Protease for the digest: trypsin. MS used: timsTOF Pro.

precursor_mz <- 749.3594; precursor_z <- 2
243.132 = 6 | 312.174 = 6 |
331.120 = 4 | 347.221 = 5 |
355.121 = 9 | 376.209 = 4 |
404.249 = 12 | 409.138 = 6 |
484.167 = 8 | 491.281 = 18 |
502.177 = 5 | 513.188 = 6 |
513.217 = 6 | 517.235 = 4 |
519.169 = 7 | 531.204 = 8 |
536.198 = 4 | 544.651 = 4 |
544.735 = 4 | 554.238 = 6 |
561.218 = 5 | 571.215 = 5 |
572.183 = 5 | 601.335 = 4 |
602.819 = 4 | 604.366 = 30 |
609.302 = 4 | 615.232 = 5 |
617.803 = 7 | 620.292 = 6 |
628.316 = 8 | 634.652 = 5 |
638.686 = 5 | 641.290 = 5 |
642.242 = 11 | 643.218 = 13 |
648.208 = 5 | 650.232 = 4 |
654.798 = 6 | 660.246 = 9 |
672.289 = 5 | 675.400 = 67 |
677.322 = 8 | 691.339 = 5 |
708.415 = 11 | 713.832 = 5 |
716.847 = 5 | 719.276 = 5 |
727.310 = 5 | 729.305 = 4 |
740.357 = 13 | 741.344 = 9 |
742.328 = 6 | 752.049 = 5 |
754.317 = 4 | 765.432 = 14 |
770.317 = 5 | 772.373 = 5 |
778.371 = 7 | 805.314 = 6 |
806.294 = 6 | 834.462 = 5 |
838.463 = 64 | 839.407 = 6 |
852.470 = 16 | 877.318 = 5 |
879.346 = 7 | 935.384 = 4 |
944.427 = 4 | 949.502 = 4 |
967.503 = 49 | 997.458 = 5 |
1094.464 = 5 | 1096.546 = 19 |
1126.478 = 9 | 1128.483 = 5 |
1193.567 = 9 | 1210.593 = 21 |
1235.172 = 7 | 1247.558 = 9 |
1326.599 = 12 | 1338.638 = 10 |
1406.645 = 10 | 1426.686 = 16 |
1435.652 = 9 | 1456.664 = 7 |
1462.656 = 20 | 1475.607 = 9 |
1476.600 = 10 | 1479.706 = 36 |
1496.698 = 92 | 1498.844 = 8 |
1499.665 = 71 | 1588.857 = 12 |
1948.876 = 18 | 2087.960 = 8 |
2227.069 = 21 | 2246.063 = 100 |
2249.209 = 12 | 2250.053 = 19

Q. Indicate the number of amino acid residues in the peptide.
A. Residues: 14.

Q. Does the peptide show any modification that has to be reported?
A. No reportable modification.

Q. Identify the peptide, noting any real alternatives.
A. ASENEEYAISGSLK [0.99]

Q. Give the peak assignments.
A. y4 404.249; y5 491.281; int ENEE 502.177; b5-H2O 513.188; b5 531.204; int NEEY 536.198; y6 604.366; b6-H2O 642.242; b6-NH3 643.218; b6 660.246; y7 675.400; y13²⁺ 713.832; p-H2O²⁺ 740.357; b7-NH3 806.294; y8 838.463; b8-NH3 877.318; y9-H2O 949.502; y9 967.503; b10 1094.464; y10 1096.546; y11-NH3 1193.567; y11 1210.593; y13 1426.686

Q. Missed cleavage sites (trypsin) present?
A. None were missed.

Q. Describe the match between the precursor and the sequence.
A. The deviation from the calculated m/z of 749.3570 is +3.2 ppm.